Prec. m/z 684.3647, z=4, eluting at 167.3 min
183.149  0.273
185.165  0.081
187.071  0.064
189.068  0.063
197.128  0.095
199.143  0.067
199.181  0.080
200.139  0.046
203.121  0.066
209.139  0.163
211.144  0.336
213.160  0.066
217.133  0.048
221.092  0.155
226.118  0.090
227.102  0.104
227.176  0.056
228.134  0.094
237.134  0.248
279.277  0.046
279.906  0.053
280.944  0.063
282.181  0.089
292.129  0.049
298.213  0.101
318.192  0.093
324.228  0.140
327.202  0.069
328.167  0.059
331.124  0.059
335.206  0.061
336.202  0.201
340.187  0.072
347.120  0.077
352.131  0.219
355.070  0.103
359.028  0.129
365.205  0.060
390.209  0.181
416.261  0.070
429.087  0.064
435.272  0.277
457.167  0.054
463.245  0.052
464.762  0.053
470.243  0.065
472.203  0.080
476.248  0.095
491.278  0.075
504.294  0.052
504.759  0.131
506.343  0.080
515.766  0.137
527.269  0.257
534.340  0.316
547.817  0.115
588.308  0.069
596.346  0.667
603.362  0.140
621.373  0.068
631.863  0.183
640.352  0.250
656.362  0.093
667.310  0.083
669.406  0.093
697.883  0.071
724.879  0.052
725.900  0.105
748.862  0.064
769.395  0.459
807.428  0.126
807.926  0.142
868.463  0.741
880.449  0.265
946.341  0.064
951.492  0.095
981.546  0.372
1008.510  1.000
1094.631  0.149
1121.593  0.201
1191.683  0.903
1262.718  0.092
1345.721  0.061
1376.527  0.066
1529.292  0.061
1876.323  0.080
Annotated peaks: 390.21 = y4; 527.27 = y5; 640.35 = y6; 769.40 = y7; 868.46 = y8; 981.55 = y9; 491.28 = y9 2+; 1094.63 = y10; 547.82 = y10 2+; 1191.68 = y11; 596.35 = y11 2+; 1262.72 = y12; 631.86 = y12 2+; 725.90 = y14 2+; 807.43 = y15 2+; 237.13 = b2; 336.20 = b3; 435.27 = b4; 534.34 = b5; 621.37 = b6; 880.45 = b9; 951.49 = b10; 476.25 = b10 2+; 1008.51 = b11; 504.76 = b11 2+; 1121.59 = b12; 318.19 = b3-H2O; 603.36 = b6-H2O; 209.14 = a2; 506.34 = a5; 183.15 = PL-CO internal; 185.17 = IV-CO internal; 187.07 = DA internal; 189.07 = GM internal; 199.14 = VV internal; 199.18 = LI-CO internal; 211.14 = PL internal; 213.16 = IV internal; 221.09 = YG internal; 227.18 = LI internal; 282.18 = APL internal; 298.21 = VVV internal; 324.23 = PLI internal; 331.12 = SGDA internal; 347.12 = SSGD internal; 352.13 = YGM internal; 807.93 = y15 2+ isotope
Putative peptide: HVVVVSSGDAGIYGMAPLIVELHASGR
Confidence in the match: firm, 99%
Close rivals: none found
Mods: none; Theoretical neutral mass: 2733.4272 Da; Cleavages seen: 19 of 26; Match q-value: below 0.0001; Protein: Precorrin-3B C17-methyltransferase/precorrin-8X methylmutase (cbiCH, Q8KFE0); Precursor neutral mass: 2733.430 Da; Stretches of unproven order: H1-V2, S7-D9, G14-M15, A24-R27

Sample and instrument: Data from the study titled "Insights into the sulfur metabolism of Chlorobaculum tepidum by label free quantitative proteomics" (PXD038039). The sample material stems from Chlorobaculum tepidum TLS. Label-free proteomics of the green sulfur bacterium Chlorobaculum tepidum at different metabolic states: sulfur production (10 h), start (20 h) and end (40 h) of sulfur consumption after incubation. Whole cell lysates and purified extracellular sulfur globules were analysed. Recorded for this sample: material: whole cell lysate; time: 20 hours post incubation. enzyme=trypsin. The data were collected using HCD fragmentation.